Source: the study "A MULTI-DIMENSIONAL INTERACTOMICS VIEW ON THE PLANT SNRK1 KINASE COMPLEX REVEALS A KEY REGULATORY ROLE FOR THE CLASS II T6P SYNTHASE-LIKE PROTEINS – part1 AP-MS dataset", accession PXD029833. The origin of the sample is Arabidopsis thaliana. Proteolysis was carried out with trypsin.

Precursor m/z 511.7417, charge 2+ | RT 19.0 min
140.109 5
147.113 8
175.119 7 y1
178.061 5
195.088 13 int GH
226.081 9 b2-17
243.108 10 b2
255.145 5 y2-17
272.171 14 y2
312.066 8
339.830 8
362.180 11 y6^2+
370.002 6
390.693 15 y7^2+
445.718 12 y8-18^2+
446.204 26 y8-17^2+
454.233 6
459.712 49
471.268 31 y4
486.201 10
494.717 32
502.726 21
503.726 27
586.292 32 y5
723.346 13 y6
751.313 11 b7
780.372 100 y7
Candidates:
- NQGHDQAPR: 99%
Modified residues: none
Elemental formula: C40H63N17O15
Calculated monoisotopic mass: 1021.4690 Da
Matched intensity: 63%
Bonds covered: 6 of 8
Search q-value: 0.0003
Measured neutral mass: 1021.469 Da
Order not fixed by the main ion series: N1-Q2, Q6-A7